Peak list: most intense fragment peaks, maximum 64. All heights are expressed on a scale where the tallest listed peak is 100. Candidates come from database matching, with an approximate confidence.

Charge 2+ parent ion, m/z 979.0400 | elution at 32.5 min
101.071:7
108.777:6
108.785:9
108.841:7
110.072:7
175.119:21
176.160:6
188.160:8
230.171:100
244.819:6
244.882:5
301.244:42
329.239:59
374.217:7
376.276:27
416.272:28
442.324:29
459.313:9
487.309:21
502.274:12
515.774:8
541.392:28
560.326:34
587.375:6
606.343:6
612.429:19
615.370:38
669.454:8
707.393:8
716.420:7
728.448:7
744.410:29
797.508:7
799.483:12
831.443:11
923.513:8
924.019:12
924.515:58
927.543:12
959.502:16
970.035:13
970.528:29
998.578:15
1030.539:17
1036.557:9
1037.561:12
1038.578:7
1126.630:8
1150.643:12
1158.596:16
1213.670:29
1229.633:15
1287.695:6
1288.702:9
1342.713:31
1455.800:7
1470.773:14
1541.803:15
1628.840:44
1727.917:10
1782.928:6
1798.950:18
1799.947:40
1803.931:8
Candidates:
1) (+229.16)-VSAQESQAQAILQQAR (confident, 99%)
Mods: a TMT 6/10/11-plex tag on the N-terminus | Chemical formula: C79[13C]4H142N25[15N]O28 | Calculated mass: 1956.0591 Da | Intensity explained: 61% | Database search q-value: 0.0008 | Protein: Collagen alpha-1(V) chain (COL5A1, P20908) | Protein positions: 539-554 | Cleavage: one end was not made by the enzyme | Order not shown by the fragments: Q14-A15
Ions assigned:
101.071: Imm-Q
175.119: y1
230.171: intact tag
301.244: a1
329.239: b1
374.217: y3
416.272: b2
459.313: a3
487.309: b3
502.274: y4
587.375: a4
615.370: b4
716.420: a5
728.448: y6
744.410: b5
799.483: y7
831.443: b6
927.543: y8
959.502: b7
970.035: prec-H2O++
970.528: prec-NH3++
998.578: y9
1030.539: b8
1126.630: y10
1158.596: b9
1213.670: y11
1229.633: b10
1342.713: b11
1455.800: b12
1470.773: y13
1541.803: y14
1628.840: y15

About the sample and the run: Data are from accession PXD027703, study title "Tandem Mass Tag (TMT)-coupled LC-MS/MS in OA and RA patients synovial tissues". The biological source of the sample is Homo sapiens. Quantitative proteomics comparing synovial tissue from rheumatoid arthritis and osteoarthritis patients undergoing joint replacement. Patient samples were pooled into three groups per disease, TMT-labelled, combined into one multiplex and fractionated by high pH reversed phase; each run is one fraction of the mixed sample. Recorded for this sample: run type: fraction series; material: synovial tissue; mixed groups: rheumatoid arthritis pools and osteoarthritis pools; extract: high pH reversed-phase peptide fraction. The proteins were cleaved with trypsin. Spectra were acquired by HCD fragmentation; the instrument was Q Exactive.